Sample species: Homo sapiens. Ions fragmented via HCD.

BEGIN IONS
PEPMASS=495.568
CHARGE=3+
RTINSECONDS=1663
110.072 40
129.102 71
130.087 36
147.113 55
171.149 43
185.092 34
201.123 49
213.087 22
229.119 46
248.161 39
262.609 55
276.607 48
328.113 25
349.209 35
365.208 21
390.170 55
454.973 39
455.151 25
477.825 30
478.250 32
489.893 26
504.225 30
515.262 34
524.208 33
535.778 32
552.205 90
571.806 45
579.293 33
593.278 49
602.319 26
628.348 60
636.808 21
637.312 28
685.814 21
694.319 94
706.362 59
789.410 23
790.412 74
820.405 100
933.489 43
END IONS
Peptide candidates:
1) PDDSHLNLDETTK - 99%
Mods: none
Monoisotopic mass: 1483.6791 Da
Intensity explained: 74%
Organism: Homo sapiens
Measured neutral mass: 1483.682 Da
Order not shown by the fragments: none
Peak labels: [(147.11, "y1"), (248.16, "y2"), (349.21, "y3"), (478.25, "y4"), (593.28, "y5"), (706.36, "y6"), (820.41, "y7"), (933.49, "y8"), (535.78, "y9(2+)"), (579.29, "y10(2+)"), (636.81, "y11(2+)"), (694.32, "y12(2+)"), (213.09, "b2"), (328.11, "b3"), (552.21, "b5"), (276.61, "b5(2+)"), (390.17, "b7(2+)"), (504.23, "b9(2+)"), (129.10, "y1-18"), (130.09, "y1-17"), (685.81, "y12-17(2+)"), (185.09, "a2"), (524.21, "a5"), (489.89, "precursor-17(3+)"), (201.12, "internal LD-28"), (229.12, "internal LD"), (455.15, "internal DDSH"), (110.07, "imm(H)"), (637.31, "y11(2+) 13C")]